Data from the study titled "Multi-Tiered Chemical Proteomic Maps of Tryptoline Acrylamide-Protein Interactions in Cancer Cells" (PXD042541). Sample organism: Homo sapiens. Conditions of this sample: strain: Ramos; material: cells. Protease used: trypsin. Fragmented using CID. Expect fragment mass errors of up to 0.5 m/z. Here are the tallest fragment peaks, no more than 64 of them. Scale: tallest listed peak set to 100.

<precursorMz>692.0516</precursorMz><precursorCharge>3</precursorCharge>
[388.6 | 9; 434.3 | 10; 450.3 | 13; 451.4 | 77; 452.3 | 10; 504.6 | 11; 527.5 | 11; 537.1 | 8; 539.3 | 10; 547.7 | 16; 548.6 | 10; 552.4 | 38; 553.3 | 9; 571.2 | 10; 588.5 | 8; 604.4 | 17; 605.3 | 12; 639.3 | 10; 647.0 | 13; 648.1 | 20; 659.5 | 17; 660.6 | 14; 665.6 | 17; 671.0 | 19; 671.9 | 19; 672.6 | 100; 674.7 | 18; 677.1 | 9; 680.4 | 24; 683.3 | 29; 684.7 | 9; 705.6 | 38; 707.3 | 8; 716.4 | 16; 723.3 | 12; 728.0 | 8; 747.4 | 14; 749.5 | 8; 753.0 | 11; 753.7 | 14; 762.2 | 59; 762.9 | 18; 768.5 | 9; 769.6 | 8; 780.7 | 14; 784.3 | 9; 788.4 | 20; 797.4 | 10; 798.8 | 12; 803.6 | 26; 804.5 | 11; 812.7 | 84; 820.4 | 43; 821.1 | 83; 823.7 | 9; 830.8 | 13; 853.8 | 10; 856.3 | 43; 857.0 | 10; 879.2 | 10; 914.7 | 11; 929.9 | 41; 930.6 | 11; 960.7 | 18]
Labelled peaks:
y1 +K[TMTpro]	451.4
y2 +T	552.4
y3 +L	665.6
y4 +D	780.7
b7	683.3
b8 +N	797.4
b12^2	604.4
b13^2 +S	648.1
b14^2 +D	705.6
b15^2 +L	762.2
b16^2 +T	812.7
y1-NH3 or y5^2	434.3
y1 13C	452.3
y2 13C	553.3
Top hit: NGGLGHM[Oxidation]NIALLSDLTK[TMTpro] (very likely)
Formula: C83[13C]7H153N23[15N]2O28S; Matched intensity: 33%; Cleavages seen: 7 of 16; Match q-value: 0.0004; From protein: Thioredoxin-dependent peroxide reductase, mitochondrial (PRDX3, P30048); Protein positions: 150-166; Protein's organism: Homo sapiens; Stretches of unproven order: N1-M7, I9-L12